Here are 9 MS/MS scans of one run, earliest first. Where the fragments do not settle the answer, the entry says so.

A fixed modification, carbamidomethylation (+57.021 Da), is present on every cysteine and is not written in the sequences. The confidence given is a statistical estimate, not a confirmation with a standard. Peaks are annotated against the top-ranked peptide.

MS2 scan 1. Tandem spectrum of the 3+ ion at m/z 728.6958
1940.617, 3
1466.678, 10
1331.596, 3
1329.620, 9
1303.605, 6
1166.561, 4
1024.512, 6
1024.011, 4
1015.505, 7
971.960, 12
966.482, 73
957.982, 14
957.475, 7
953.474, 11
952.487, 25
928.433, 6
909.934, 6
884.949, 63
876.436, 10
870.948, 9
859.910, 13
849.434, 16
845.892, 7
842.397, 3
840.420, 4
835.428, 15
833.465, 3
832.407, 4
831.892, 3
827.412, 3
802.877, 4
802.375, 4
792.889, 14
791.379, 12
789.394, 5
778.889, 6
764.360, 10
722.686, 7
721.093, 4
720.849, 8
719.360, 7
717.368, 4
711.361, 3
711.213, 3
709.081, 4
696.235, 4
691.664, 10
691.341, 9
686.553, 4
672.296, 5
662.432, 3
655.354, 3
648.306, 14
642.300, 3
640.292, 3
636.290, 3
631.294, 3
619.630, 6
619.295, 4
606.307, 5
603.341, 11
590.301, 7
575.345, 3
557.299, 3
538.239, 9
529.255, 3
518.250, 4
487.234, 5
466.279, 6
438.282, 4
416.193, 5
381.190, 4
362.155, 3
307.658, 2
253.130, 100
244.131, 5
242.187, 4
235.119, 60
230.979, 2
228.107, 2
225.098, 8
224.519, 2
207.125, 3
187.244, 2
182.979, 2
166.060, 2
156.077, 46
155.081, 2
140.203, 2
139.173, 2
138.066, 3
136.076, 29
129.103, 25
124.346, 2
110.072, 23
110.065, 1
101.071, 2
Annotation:
253.13: y2
966.48: b16²⁺
884.95: b15²⁺
235.12: y2-H2O
156.08: y1
136.08: immonium Y
110.07: immonium H
849.43: b14²⁺
648.31: y16³⁺
957.98: b16-NH3²⁺
792.89: b13²⁺
859.91: y14²⁺
971.96: y16²⁺
791.38: y13²⁺
603.34: b5
876.44: y7
225.10: int(SH)
957.48: b16-H2O²⁺
722.69: precursor-H2O³⁺
719.36: b12²⁺
466.28: b4
928.43: y15²⁺
619.63: y15³⁺ 13C
789.39: b7
416.19: y3
487.23: y4
606.31: b10²⁺
438.28: a4
840.42: b14-H2O²⁺
242.19: b2
619.30: y15³⁺
575.35: a5
138.07: y1-H2O
Possible identities:
* LKSHHGEHERPEFIAYPH (near certain)
Explained intensity: 64%
Precursor neutral mass: 2183.066 Da

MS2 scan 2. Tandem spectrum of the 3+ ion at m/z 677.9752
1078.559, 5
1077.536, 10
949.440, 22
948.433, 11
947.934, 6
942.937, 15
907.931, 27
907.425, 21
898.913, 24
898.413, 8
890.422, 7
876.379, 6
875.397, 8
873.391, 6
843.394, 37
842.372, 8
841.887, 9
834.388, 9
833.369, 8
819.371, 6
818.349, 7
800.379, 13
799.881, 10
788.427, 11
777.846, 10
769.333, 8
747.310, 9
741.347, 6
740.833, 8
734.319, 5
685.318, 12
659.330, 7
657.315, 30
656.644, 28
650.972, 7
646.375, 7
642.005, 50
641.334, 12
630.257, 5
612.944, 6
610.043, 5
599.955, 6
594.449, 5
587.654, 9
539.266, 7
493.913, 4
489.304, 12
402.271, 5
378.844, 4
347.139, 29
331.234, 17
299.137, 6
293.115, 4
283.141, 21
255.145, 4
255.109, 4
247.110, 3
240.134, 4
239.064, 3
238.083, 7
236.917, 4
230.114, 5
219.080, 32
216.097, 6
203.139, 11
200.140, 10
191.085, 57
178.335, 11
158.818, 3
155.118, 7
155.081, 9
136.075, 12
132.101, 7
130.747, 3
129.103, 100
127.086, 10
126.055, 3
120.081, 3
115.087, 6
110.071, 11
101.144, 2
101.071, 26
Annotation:
191.09: a2
843.39: y16²⁺
219.08: b2
347.14: b3
656.64: precursor-CH4SO³⁺
907.93: y17²⁺ 13C
101.07: immonium Q
898.91: y17-NH3²⁺
949.44: y10
907.43: y17²⁺
283.14: b3-CH4SO
331.23: y3
942.94: y18²⁺
800.38: y15²⁺ 13C
136.08: immonium Y
685.32: y13²⁺
489.30: y5
203.14: y2
799.88: y15²⁺
1077.54: y11
834.39: y16-H2O²⁺
155.08: b2-CH4SO
740.83: y14-NH3²⁺
898.41: y17-H2O²⁺
539.27: y11²⁺
132.10: y1
402.27: y4
Possible identities:
* M[Oxidation]AQSTQYEKCGGGQ[Deamidated]SAKAL (very likely)
Explained intensity: 49%
Precursor neutral mass: 2030.904 Da

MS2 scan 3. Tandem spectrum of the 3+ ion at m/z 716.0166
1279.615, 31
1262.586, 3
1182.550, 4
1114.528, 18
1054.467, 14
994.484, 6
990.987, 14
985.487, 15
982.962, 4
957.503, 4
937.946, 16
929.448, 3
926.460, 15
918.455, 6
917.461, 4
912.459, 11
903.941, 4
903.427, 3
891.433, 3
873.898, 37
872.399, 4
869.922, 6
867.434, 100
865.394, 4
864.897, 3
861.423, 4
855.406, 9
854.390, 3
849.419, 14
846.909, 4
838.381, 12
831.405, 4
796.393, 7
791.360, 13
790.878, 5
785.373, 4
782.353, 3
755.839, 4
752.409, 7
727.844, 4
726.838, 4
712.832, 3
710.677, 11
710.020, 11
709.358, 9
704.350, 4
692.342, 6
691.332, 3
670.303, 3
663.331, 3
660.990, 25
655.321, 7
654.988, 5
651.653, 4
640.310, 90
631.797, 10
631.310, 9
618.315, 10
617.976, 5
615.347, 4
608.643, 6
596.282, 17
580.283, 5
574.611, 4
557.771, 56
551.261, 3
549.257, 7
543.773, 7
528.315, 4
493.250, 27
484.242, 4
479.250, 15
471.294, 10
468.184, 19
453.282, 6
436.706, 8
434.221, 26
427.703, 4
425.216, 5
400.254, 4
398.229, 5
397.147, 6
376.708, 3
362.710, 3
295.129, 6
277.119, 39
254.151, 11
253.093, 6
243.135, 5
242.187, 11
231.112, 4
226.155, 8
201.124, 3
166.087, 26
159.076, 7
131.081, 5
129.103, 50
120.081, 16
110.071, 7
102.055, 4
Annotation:
867.43: b9
640.31: y10²⁺
277.12: y2-H2O
873.90: y15²⁺
1279.62: y10
434.22: b9²⁺
166.09: y1
937.95: y16²⁺
120.08: immonium F
926.46: b17²⁺
985.49: y17-H2O²⁺
990.99: b18²⁺
1054.47: y8
849.42: b9-H2O
838.38: y14²⁺
254.15: b3-H2O
710.02: precursor-H2O³⁺
242.19: int(LK)
471.29: b5
631.80: y10-NH3²⁺
631.31: y10-H2O²⁺
226.16: int(PK)
110.07: immonium H
752.41: b8
159.08: b2
994.48: y17²⁺
253.09: int(HD)
295.13: y2
869.92: b16²⁺
453.28: b5-H2O
397.15: int(GSHD)
692.34: y18³⁺
243.14: int(LE)
131.08: a2
425.22: b9-H2O²⁺
1182.55: y9
865.39: y15-NH3²⁺
400.25: b4
102.06: immonium E
785.37: int(PKCRN[Deamidated]Q)
615.35: b7
528.32: b6
917.46: b17-H2O²⁺
201.12: int(SL)
864.90: y15-H2O²⁺
663.33: y17³⁺
376.71: b8²⁺
1262.59: y10-NH3
Possible identities:
* ASLKAGSHDPKCRN[Deamidated]QSLEF (likely)
* ASLKAGSHDPKCRNQ[Deamidated]SLEF (long shot)
Same sequence; the site is what is uncertain.
Precursor neutral mass: 2145.028 Da

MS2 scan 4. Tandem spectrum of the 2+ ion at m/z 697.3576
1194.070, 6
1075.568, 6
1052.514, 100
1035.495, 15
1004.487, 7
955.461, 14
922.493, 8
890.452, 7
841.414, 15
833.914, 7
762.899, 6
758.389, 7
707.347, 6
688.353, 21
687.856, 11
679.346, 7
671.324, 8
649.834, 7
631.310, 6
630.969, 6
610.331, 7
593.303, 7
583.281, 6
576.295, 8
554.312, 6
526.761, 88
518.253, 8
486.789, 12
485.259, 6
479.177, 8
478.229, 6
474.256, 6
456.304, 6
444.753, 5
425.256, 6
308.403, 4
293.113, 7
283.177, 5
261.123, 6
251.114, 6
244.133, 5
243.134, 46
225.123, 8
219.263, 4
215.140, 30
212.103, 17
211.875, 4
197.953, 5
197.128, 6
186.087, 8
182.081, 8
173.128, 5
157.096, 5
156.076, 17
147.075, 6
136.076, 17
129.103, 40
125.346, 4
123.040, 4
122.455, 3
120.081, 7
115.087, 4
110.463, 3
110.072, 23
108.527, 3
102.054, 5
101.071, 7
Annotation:
1052.51: y9
526.76: y9²⁺
243.13: b2
215.14: a2
110.07: immonium H
688.35: precursor-H2O²⁺
156.08: y1
212.10: int(PN)
1035.50: y9-NH3
841.41: y7
955.46: y8
576.30: y10²⁺
518.25: y9-NH3²⁺
225.12: b2-H2O
554.31: y4
425.26: y3
478.23: y8²⁺
197.13: int(VP)
102.05: a1
Possible identities:
* EIVPNSAEERLH (near certain)
Explained intensity: 56%
Precursor neutral mass: 1392.701 Da

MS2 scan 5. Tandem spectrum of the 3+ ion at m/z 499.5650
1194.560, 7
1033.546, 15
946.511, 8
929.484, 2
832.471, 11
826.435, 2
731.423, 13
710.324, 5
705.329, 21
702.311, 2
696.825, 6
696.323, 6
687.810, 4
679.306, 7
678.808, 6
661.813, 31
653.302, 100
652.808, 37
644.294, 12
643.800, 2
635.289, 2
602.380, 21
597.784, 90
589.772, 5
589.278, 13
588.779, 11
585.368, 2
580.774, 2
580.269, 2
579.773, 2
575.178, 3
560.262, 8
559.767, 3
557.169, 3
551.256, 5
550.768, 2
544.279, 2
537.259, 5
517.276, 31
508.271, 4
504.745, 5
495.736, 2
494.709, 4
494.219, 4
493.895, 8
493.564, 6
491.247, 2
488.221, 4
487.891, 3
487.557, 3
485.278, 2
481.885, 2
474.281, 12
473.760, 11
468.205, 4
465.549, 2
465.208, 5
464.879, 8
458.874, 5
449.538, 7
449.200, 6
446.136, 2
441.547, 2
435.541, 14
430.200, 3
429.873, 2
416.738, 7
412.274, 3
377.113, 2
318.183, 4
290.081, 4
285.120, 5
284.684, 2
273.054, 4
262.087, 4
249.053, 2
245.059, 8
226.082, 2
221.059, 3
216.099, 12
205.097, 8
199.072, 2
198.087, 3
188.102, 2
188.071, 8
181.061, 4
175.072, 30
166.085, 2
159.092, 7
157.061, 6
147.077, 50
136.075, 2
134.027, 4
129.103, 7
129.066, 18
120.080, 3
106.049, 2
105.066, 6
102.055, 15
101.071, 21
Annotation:
653.30: y10-NH3²⁺
147.08: a2
652.81: y10-H2O²⁺
661.81: y10²⁺
517.28: y8²⁺
175.07: b2
602.38: y4
705.33: y11²⁺
102.06: immonium E
1033.55: y8
731.42: y5
589.28: y9-NH3²⁺ 13C
474.28: y3
216.10: int(NT)
588.78: y9-NH3²⁺
832.47: y6
473.76: y7²⁺
205.10: y1
493.90: precursor-NH3³⁺
946.51: y7
159.09: immonium W
416.74: y6²⁺
493.56: precursor-H2O³⁺
157.06: b2-H2O
696.83: y11-H2O²⁺ 13C
696.32: y11-H2O²⁺
318.18: y2
290.08: int(Q[Deamidated]C)
262.09: int(Q[Deamidated]C-CO)
508.27: y8-H2O²⁺
198.09: int(NT-H2O)
441.55: y10³⁺
929.48: y7-NH3
188.10: int(NT-CO)
377.11: int(SQ[Deamidated]C)
446.14: b4-H2O
Possible identities:
* SSQ[Deamidated]CSNTEKRLW (very likely)
Explained intensity: 58%
Precursor neutral mass: 1495.673 Da

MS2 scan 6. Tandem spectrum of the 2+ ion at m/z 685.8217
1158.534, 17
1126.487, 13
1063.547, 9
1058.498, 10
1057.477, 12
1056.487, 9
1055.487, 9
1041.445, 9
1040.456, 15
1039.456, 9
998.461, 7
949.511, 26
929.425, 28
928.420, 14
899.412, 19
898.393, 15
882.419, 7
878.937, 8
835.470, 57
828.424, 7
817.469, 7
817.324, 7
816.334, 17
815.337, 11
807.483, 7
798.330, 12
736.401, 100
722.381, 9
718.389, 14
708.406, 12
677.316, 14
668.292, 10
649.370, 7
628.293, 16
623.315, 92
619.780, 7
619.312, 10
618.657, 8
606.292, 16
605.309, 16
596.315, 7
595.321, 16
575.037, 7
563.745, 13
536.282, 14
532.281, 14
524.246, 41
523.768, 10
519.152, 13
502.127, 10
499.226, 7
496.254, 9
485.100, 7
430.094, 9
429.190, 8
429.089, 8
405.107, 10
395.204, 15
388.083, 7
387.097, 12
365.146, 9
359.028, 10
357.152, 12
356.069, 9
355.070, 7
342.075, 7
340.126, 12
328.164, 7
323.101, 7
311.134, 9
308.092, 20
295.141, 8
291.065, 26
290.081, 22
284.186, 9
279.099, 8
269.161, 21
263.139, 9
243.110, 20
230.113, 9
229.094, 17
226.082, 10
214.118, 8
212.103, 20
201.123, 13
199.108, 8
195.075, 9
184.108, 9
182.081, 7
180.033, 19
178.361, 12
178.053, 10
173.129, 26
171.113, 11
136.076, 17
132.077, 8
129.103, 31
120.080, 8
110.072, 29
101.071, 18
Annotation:
110.07: immonium H
929.43: y7 13C
269.16: y2
212.10: b2
101.07: immonium Q
816.33: y6 13C
1040.46: y8-NH3 13C
928.42: y7
536.28: b5-H2O
815.34: y6
1039.46: y8-NH3
195.08: b2-NH3
184.11: a2
1056.49: y8
295.14: b3-H2O
429.19: y3
Possible identities:
* NPTQLEEQCHI selected as M+2 (very likely)
Explained intensity: 16%
Precursor neutral mass: 1369.629 Da (M+2 peak)

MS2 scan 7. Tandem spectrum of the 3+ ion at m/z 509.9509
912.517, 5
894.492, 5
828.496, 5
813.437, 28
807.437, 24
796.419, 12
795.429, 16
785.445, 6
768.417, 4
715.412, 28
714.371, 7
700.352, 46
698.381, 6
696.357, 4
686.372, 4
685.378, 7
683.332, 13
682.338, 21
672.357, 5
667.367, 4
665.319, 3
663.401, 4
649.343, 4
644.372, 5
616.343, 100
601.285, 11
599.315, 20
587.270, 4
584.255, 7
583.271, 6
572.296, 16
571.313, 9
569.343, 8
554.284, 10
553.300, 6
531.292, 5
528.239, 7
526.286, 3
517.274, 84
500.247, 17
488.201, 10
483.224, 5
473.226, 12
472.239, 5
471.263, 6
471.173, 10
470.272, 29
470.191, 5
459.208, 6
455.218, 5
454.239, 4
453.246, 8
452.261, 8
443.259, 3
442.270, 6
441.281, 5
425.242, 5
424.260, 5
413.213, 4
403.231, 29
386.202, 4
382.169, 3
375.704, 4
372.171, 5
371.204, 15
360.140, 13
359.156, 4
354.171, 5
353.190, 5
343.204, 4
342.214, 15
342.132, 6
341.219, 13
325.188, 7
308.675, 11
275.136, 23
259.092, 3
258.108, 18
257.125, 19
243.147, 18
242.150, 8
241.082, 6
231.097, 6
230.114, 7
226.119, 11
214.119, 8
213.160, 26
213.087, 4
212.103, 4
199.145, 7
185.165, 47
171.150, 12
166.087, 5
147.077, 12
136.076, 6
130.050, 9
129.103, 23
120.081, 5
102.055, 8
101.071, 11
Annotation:
616.34: y5
517.27: y4
185.17: a2
700.35: b6
403.23: y3
470.27: y8-H2O²⁺
715.41: y6
813.44: b7
213.16: b2
275.14: y2
682.34: b6-H2O
599.32: y5-NH3
257.13: y2-H2O
243.15: int(NK)
258.11: y2-NH3
500.25: y4-NH3
795.43: b7-H2O
342.21: int(VNK)
371.20: int(NKQ)
360.14: int(TEE)
341.22: b3
683.33: b6-NH3
147.08: y1
473.23: int(TEEL)
171.15: int(VV-CO)
308.68: y5²⁺
101.07: immonium Q
554.28: b5-NH3
488.20: int(QTEE)
571.31: b5
130.05: y1-NH3
242.15: int(LQ)
214.12: int(VN)
102.06: immonium E
230.11: int(QT)
199.15: int(VV)
442.27: b4
553.30: b5-H2O
241.08: int(EE-H2O)
342.13: int(TEE-H2O)
231.10: int(TE)
698.38: y6-NH3
785.45: a7
424.26: b4-H2O
672.36: a6
828.50: y7
441.28: int(VVNK)
425.24: b4-NH3
472.24: int(LQTE)
894.49: b8-H2O
649.34: y11-H2O²⁺
213.09: int(TE-H2O)
212.10: int(QT-H2O)
359.16: int(QTE)
386.20: y3-NH3
259.09: int(EE)
Possible identities:
* VLQTEELVVNKQQ (near certain)
Explained intensity: 75%
Precursor neutral mass: 1526.831 Da

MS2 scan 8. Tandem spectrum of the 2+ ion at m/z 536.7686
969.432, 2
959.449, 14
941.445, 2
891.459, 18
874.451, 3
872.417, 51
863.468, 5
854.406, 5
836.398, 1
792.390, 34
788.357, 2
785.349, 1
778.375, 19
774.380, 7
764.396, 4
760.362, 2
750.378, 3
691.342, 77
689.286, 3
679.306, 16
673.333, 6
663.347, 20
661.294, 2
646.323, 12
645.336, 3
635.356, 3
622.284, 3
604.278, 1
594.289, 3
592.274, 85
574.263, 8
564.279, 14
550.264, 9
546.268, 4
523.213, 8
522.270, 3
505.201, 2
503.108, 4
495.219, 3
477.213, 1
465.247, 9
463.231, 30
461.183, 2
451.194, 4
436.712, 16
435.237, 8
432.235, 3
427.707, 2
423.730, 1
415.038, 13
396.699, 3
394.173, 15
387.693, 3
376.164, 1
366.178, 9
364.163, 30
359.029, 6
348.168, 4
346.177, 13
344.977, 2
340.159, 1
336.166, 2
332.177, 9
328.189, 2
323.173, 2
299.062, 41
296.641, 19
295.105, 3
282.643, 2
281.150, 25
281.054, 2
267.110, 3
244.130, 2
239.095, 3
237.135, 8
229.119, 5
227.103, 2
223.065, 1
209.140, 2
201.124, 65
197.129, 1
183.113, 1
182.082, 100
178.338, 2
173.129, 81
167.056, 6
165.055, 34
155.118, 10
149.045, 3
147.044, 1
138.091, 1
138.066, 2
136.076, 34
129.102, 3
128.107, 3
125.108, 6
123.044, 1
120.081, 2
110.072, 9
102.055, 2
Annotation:
182.08: y1
592.27: int(PEHVE)
173.13: a2
691.34: int(PEHVEV)
201.12: b2
872.42: y7
136.08: immonium Y
792.39: b7
364.16: int(PEH)
463.23: int(PEHV)
281.15: y2
663.35: b6
891.46: b8
436.71: y7²⁺
564.28: b5
959.45: y8
646.32: y5
332.18: b6²⁺
465.25: int(HVEV)
366.18: int(EHV)
110.07: immonium H
237.14: int(HV)
774.38: b7-H2O
229.12: int(VE)
863.47: a8
854.41: y7-H2O
451.19: int(SPEH)
348.17: int(EHV-H2O)
764.40: a7
546.27: b5-H2O
645.34: b6-H2O
635.36: a6
387.69: b7-H2O²⁺
267.11: int(EH)
396.70: b7²⁺
495.22: int(EHVE)
941.45: y8-H2O
282.64: b5²⁺
323.17: b6-H2O²⁺
102.06: immonium E
209.14: int(HV-CO)
227.10: int(PE)
427.71: y7-H2O²⁺
328.19: int(VEV)
183.11: b2-H2O
Possible identities:
* LSPEHVEVY (near certain)
Explained intensity: 72%
Precursor neutral mass: 1071.523 Da

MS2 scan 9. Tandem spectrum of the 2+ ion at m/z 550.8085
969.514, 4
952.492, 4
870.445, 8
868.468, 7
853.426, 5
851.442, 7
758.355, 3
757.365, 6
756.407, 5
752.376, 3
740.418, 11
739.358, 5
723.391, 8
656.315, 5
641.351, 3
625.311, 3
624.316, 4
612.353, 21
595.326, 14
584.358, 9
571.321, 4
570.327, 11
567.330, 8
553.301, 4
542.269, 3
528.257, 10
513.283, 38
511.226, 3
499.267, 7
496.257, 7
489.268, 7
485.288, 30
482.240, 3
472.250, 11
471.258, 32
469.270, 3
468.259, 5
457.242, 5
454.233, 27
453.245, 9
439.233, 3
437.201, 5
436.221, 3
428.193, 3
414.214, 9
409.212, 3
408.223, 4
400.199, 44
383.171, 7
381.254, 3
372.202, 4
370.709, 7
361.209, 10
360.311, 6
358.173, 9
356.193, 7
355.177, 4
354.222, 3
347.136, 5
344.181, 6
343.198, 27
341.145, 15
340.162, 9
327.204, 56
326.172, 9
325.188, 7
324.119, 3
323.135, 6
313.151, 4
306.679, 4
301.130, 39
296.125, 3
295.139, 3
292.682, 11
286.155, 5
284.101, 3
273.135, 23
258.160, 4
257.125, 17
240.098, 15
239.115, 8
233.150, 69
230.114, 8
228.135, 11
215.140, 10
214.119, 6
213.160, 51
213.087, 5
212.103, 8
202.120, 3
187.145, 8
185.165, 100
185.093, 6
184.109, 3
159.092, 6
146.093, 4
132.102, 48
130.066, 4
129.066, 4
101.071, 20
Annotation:
185.17: a2
233.15: y2
327.20: b3
213.16: b2
132.10: y1
400.20: int(VNW)
301.13: int(NW)
513.28: b4
471.26: y4-H2O
485.29: a4
343.20: y3-H2O
273.14: int(NW-CO)
612.35: b5
101.07: immonium Q
257.13: int(QQ)
595.33: b5-NH3
228.14: int(VQ)
740.42: b6
570.33: y5-H2O
528.26: int(NWVQ)
361.21: y3
215.14: y2-H2O
584.36: a5
414.21: int(WVQ)
358.17: int(QQT)
340.16: int(QQT-H2O)
870.45: y7-H2O
230.11: int(QT)
212.10: int(QT-H2O)
356.19: int(VQQ)
489.27: y4
868.47: b7
496.26: b4-NH3
499.27: int(VNWV)
851.44: b7-NH3
159.09: immonium W
344.18: y3-NH3
214.12: int(VN)
457.24: int(VQQT)
756.41: y6-H2O
286.16: int(WV)
952.49: b8-NH3
258.16: int(WV-CO)
969.51: b8
202.12: int(QT-CO)
542.27: int(WVQQ)
Possible identities:
* LVNWVQQTL (near certain)
Explained intensity: 73%
Precursor neutral mass: 1099.602 Da

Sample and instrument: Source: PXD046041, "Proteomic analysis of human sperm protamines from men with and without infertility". Taxonomy: Homo sapiens. The study assesses protamine isoforms and post-translational modifications in human sperm to find how they differ in infertile men with reduced sperm motility or low sperm count. Sperm from fertile normozoospermic men, infertile asthenozoospermic men and infertile oligoasthenoteratozoospermic men were analysed by top-down and bottom-up LC-MS. These bottom-up runs digest gel-isolated protamine bands with trypsin, chymotrypsin or elastase. The sample: material: sperm; extract: acid-extracted protamines, gel bands of protamine 1 and 2. Proteins were subjected to digestion with chymotrypsin. The measurements were made on Orbitrap Fusion Lumos.